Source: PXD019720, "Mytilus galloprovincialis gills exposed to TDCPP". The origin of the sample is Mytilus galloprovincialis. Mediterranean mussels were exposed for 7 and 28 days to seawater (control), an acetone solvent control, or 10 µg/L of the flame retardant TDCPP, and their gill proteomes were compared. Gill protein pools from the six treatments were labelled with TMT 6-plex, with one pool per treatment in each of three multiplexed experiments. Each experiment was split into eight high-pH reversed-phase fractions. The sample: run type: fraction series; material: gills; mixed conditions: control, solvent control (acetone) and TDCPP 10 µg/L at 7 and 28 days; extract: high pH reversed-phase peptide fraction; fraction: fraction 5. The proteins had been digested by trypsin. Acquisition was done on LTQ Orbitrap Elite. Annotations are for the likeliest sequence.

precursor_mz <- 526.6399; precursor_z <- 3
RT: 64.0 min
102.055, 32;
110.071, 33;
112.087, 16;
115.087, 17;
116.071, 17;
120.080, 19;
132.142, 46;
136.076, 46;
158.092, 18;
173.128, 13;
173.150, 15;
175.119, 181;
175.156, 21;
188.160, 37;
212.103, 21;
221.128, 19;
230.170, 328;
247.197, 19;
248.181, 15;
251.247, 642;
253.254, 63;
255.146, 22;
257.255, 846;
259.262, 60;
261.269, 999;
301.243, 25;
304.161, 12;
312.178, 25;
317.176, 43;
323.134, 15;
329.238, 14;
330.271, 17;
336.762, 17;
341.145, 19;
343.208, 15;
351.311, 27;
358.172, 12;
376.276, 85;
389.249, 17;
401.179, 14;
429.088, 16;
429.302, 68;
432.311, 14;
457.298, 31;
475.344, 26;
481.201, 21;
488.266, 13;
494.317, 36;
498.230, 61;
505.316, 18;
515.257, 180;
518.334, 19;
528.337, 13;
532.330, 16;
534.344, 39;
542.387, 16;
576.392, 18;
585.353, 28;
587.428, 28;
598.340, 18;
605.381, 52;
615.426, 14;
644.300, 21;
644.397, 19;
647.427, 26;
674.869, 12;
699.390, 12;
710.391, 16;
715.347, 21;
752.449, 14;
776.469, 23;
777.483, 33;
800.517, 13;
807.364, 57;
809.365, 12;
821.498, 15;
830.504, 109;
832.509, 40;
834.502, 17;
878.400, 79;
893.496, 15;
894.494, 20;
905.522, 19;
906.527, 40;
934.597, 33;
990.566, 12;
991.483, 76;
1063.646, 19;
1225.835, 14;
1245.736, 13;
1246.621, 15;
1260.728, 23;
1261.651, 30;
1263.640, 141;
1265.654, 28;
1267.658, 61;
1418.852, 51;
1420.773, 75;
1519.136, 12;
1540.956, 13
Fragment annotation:
y1 175.119
y2 304.161
y4 515.257
y5 644.300
y6 807.364
y7 878.400
y8 991.483
b1 587.428
b5 1063.646
b5++ 532.330
y1-NH3 158.092
y3-NH3 401.179
y4-NH3 498.230
imm(E) 102.055
imm(R-NH3) 112.087
imm(Y) 136.076
whole tag 230.170
Matches:
1. [TMT6plex]-K[TMT6plex]LAYEPNER	strong
Molecular formula: C65[13C]8H118N16[15N]2O20; Intensity explained: 20%; Backbone bonds with an ion: 7 of 8; From protein: Alpha-aminoadipic semialdehyde synthase (MGAL_10B066586, A0A8B6BGG4); Location: 843-851; Observed mass: 1576.898 Da
Further peaks fit a co-eluting peptide: [TMT6plex]-K[TMT6plex]VDEATVK[TMT6plex]/3 at m/z 526.33, with y1 376.276, y2 475.344, y3 576.392, y4 647.427, y5 776.469, y7 990.566